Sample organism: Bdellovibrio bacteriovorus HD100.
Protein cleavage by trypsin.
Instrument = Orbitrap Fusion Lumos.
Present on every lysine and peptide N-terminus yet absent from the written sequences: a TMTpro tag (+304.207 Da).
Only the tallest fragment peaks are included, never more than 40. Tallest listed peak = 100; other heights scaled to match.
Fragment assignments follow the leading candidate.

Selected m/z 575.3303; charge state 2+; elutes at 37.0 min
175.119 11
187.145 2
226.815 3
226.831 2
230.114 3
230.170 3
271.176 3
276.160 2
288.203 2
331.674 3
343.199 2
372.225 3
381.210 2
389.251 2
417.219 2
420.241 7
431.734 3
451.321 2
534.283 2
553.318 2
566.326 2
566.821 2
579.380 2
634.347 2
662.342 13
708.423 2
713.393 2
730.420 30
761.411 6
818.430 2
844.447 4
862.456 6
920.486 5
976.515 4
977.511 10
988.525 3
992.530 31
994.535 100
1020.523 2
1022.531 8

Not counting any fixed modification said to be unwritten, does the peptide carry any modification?
Negative.

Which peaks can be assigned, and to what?
y(1) = 175.119; y(2)-NH3 = 271.176; y(2) = 288.203; y(3)-NH3 = 372.225; y(3) = 389.251; b(1) = 420.241; b(2) = 534.283; p-H2O++ = 566.326; p-NH3++ = 566.821; a(3) = 634.347; b(3) = 662.342; y(6)-NH3 = 713.393; y(6) = 730.420; b(4) = 761.411; b(5)-H2O = 844.447; b(5) = 862.456

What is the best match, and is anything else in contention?
DNQVTIR - very high

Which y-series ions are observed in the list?
y1, y2, y3 and y6.

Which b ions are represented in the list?
b1, b2, b3, b4 and b5.